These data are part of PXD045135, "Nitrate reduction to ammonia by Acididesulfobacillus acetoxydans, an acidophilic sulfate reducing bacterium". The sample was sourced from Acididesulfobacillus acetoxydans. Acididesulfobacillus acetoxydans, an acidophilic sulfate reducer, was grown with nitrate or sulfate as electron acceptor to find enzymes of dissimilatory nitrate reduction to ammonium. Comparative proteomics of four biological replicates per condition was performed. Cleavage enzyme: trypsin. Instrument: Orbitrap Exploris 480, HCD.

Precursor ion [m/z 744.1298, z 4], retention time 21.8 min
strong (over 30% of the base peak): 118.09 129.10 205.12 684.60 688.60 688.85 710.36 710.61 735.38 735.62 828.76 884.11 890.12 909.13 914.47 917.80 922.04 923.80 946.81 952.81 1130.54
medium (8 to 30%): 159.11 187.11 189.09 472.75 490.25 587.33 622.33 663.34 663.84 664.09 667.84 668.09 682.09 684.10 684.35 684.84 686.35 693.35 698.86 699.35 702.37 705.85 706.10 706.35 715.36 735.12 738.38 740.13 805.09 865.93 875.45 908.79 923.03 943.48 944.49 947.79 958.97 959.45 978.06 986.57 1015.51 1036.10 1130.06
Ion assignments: y(1) = 118.09, y(2)-H2O = 187.11, y(2) = 205.12, b(9)++ = 472.75, y(5) = 490.25, b(5) = 587.33, b(22)+++ = 805.09, b(23)+++ = 828.76, y(17)++ = 865.93, b(25)+++ = 890.12, b(26)+++ = 923.80, b(9) = 944.49, b(27)+++ = 952.81, y(18)++ = 958.97, y(19)++ = 1015.51
Best match: VRAPYKGGDLWLRPGSGSDRDEAPSTSV, good, 90%
Calculated mass: 2972.4740 Da
Share of listed intensity explained: 33%
Bond coverage: 9 of 27
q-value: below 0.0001
Protein's organism: Acididesulfobacillus acetoxydans
Measured neutral mass: 2972.490 Da